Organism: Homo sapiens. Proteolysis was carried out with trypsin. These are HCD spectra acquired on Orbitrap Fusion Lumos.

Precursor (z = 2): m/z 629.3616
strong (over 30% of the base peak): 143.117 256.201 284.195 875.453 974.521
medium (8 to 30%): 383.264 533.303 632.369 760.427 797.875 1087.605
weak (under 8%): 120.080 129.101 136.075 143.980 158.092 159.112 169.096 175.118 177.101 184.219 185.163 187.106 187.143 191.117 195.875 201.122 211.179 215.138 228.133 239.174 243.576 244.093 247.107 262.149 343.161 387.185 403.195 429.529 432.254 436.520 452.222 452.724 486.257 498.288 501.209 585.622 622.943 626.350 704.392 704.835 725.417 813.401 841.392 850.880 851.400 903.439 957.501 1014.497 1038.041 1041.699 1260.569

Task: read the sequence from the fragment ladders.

Converting the precursor at m/z 629.3616 (2+) to neutral mass gives 1256.709 Da.

The y-ion series, read from the C-terminus, with a start of 19.018 (water plus a proton):
y1 175.118: +156.100 = R
y2 262.149: +87.031 = S
y4 432.254: +170.105 = a gap (could be A + V, or G + L/I, in either order)
y5 533.303: +101.049 = T
y6 632.369: +99.066 = V
y7 760.427: +128.058 = Q
y8 875.453: +115.026 = D
y9 974.521: +99.068 = V
y10 1087.605: +113.084 = L/I
Subtract the last y ion from the whole peptide (MH+): 170.11 = L/I with the terminal +57.02

Reading the b ions from the N-terminus, with a proton (1.007) as the start:
b ion 284.195: +283.188 = a stretch that the mass alone does not identify
b ion 383.264: +99.069 = V
b ion 498.288: +115.024 = D
b ion 626.350: +128.062 = Q
b ion 725.417: +99.067 = V

The steps fix [+57.0215]-LLVDQVT[gap 170.105]SR, where a mass stands for residues that they leave open. Read L as L or I.

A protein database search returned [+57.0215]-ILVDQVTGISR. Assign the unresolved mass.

The gap of 170.105 is GI, calculated 170.106.
Calculated mass 1256.709 Da; observed 1256.709 Da.

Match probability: 0.85
Assignments: 175.118 = y1; 262.149 = y2; 432.254 = y4; 533.303 = y5; 632.369 = y6; 760.427 = y7; 875.453 = y8; 974.521 = y9; 1087.605 = y10; 284.195 = b2; 383.264 = b3; 498.288 = b4; 626.350 = b5; 725.417 = b6; 158.092 = y1-NH3; 957.501 = y9-NH3; 143.117 = a1; 256.201 = a2; 201.122 = int(VT); 228.133 = int(QV); 244.093 = int(DQ); 343.161 = int(VDQ)